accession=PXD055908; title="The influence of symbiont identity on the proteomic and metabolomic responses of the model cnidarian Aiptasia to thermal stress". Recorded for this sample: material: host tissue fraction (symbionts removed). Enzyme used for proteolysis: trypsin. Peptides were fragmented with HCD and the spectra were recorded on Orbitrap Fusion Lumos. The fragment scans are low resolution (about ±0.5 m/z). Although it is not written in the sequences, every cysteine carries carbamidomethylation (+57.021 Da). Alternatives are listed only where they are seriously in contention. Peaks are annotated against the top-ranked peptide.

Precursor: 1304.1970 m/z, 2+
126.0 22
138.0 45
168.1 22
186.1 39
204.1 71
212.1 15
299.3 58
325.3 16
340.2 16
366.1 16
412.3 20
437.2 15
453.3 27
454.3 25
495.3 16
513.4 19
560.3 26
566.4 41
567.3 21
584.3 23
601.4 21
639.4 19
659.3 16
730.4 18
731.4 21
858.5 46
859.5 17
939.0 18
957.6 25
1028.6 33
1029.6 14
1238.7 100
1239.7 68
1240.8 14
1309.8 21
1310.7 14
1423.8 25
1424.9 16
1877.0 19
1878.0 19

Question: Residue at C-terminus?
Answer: Arginine [R].

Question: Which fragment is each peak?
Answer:
  560.3 y4
  659.3 y5
  730.4 y6
  858.5 y7
  957.6 y8
  1028.6 y9
  1238.7 y11
  1309.8 y12
  1423.8 y13
  1877.0 y17
  939.0 y17^2+
  186.1 b2
  299.3 b3
  412.3 b4
  513.4 b5
  584.3 b6
  731.4 b7
  168.1 b2-18
  495.3 b5-18
  566.4 b6-18
  859.5 y7 isotope
  1029.6 y9 isotope
  1239.7 y11 isotope
  1310.7 y12 isotope
  1424.9 y13 isotope

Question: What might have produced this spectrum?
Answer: NAILTAFPNLENAPIAVQAVQQER
Conf.: 0.99

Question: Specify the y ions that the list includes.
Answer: y4, y5, y6, y7, y8, y9, y11, y12, y13 and y17.

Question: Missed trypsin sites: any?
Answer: No, none.